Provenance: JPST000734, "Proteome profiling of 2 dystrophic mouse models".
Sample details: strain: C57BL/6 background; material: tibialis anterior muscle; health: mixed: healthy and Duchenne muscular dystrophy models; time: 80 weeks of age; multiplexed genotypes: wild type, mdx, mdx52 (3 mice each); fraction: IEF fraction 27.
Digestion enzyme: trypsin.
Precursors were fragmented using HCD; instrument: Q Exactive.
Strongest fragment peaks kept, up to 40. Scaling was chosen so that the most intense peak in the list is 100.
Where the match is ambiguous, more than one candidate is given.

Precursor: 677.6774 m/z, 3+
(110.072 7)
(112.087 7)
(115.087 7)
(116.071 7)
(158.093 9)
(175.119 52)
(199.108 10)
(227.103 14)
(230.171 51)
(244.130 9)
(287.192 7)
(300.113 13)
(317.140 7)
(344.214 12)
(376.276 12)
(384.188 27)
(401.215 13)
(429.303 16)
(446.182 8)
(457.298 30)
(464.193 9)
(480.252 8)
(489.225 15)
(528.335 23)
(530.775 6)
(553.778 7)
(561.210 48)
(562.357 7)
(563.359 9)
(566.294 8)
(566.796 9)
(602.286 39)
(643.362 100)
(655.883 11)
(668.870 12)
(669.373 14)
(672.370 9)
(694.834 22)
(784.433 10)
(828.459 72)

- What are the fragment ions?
  175.119 y1, 401.215 y3, 672.370 y6, 828.459 y8, 694.834 y12(2+), 287.192 b1, 344.214 b2, 457.298 b3, 528.335 b4, 643.362 b5, 480.252 b7(2+), 602.286 b9(2+), 158.093 y1-17, 384.188 y3-17, 429.303 a3, 199.108 int(TP), 227.103 int(PE), 317.140 int(C(cam)R), 446.182 int(C(cam)RE), 561.210 int(DC(cam)RE), 112.087 imm R-17, 230.171 cleaved tag

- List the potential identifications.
    (tmt)-GGLADC(cam)REN(deam)GVGITPER - 98%

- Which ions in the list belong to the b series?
  b1, b2, b3, b4, b5, b7 and b9.